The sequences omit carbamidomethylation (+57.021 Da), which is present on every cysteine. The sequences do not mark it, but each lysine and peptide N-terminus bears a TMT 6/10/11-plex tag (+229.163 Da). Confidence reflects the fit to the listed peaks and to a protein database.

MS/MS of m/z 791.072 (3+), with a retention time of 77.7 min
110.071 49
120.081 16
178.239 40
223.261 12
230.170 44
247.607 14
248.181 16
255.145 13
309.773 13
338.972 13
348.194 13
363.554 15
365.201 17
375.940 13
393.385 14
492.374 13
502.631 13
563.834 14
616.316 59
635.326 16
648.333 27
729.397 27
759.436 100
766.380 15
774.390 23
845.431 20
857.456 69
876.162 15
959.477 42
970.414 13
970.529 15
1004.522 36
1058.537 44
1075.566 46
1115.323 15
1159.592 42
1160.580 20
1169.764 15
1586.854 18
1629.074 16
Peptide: EAGELQFAHTVNATACAVPR
Assignment confidence: 0.99
PTMs: only the fixed ones
Molecular formula: C99[13C]4H164N29[15N]O32S
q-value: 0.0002
Organism: Felis catus
Measured neutral mass: 2370.194 Da
Order not fixed by the main ion series: E1-E4, T14-R20
Matched peaks:
110.071 49 immonium H
120.081 16 immonium F
178.239 40 unknown
223.261 12 unknown
230.170 44 cleaved tag
247.607 14 unknown
248.181 16 unknown
255.145 13 y2-NH3
309.773 13 unknown
338.972 13 unknown
348.194 13 unknown
363.554 15 unknown
365.201 17 unknown
375.940 13 unknown
393.385 14 unknown
492.374 13 unknown
502.631 13 unknown
563.834 14 unknown
616.316 59 b4
635.326 16 unknown
648.333 27 b10-H2O^2+
729.397 27 b5
759.436 100 unknown
766.380 15 unknown
774.390 23 y7
845.431 20 y8
857.456 69 b6
876.162 15 unknown
959.477 42 y9
970.414 13 unknown
970.529 15 unknown
1004.522 36 b7
1058.537 44 y10
1075.566 46 b8
1115.323 15 unknown
1159.592 42 y11
1160.580 20 unknown
1169.764 15 unknown
1586.854 18 unknown
1629.074 16 unknown

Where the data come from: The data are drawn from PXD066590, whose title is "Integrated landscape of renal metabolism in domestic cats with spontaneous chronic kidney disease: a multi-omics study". The sample comes from Felis catus. Sample details: material: kidney medulla. Proteolysis was carried out with trypsin. The instrument in this experiment was Orbitrap Fusion Lumos.